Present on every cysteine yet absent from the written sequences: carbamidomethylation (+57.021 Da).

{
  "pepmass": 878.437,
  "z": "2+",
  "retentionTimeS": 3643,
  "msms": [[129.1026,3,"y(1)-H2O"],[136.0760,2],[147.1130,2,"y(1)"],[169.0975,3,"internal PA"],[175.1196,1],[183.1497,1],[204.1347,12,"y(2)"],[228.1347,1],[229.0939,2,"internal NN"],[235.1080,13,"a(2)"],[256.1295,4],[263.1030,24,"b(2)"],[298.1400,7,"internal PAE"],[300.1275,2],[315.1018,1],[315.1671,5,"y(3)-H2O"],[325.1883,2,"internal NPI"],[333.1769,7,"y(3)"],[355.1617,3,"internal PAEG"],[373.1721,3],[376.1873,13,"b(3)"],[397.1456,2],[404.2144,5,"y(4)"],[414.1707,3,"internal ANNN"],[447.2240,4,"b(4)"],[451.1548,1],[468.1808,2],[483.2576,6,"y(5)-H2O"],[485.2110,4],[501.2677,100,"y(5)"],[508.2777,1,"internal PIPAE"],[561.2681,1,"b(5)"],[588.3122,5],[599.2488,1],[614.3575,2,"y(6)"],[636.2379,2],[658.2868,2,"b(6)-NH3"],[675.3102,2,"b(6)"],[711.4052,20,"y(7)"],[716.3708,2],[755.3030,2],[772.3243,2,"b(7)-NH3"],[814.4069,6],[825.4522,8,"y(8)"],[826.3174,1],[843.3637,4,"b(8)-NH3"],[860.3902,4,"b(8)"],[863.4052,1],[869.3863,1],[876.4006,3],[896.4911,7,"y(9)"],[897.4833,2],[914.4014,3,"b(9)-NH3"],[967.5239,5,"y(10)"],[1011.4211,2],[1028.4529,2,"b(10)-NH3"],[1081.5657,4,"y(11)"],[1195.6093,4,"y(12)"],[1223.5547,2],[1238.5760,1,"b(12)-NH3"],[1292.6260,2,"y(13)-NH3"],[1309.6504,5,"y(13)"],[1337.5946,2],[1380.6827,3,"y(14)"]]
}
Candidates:
#1 DFLANNNAANPIPAEGK (0.99)
PTMs: none
Monoisotopic mass: 1754.8588 Da
Bond coverage: 15 of 16
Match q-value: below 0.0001
Protein match: Receptor expression-enhancing protein (Esi_0038_0152, D8LM28)
Position in protein: 140-156
Precursor neutral mass: 1754.859 Da

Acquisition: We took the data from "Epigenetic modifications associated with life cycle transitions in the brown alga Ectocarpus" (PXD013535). Derived from Ectocarpus siliculosus. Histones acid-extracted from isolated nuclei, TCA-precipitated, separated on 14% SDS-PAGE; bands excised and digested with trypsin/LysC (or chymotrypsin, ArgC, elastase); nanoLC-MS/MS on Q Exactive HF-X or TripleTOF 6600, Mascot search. Conditions of this sample: strain: Ec32; material: histones from isolated nuclei; extract: acid-extracted histones, SDS-PAGE gel band, protease digest. For digestion, trypsin was used. Spectra from Q Exactive HF-X, fragmentation method HCD.